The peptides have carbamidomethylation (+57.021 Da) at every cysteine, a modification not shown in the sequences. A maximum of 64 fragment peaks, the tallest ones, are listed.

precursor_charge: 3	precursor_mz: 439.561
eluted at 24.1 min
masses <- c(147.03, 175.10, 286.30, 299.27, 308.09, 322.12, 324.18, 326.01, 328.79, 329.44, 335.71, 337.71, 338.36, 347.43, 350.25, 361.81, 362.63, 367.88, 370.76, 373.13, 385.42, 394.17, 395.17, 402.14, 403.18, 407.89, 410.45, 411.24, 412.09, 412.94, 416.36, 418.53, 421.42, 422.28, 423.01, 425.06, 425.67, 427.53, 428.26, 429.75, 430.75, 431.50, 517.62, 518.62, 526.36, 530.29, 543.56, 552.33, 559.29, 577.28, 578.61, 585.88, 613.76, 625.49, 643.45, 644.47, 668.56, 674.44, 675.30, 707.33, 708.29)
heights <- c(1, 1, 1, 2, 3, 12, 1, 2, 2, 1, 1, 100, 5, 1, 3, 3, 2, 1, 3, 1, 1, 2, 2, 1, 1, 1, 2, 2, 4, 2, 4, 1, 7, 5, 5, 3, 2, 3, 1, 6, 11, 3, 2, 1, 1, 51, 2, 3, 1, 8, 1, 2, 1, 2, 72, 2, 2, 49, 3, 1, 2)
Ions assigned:
mz,ion
322.12,b5 2+
337.71,y6 2+
370.76,b6 2+
416.36,y4-H2O
530.29,b4
585.88,b10 2+
643.45,b5
644.47,b5 M+1
674.44,y6
675.30,y6 M+1
Possible identities:
1) REEDLPE[Methyl]SVTK (90%)
Modifications: methylation on E7
Formula: C55H93N15O22
Calculated monoisotopic mass: 1315.6620 Da
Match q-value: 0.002
Neutral mass: 1315.661 Da

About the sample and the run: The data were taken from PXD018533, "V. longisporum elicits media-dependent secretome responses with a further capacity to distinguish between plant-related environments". Origin (species): Verticillium longisporum. Sample details: strain: Vl43; material: culture supernatant (exoproteome); medium: simulated xylem medium; time: 4 days in test medium after 4 days pre-culture. Cleaved with trypsin. Instrument: LTQ Orbitrap Velos, CID. Fragments were measured at unit resolution, so match them within 0.5 m/z.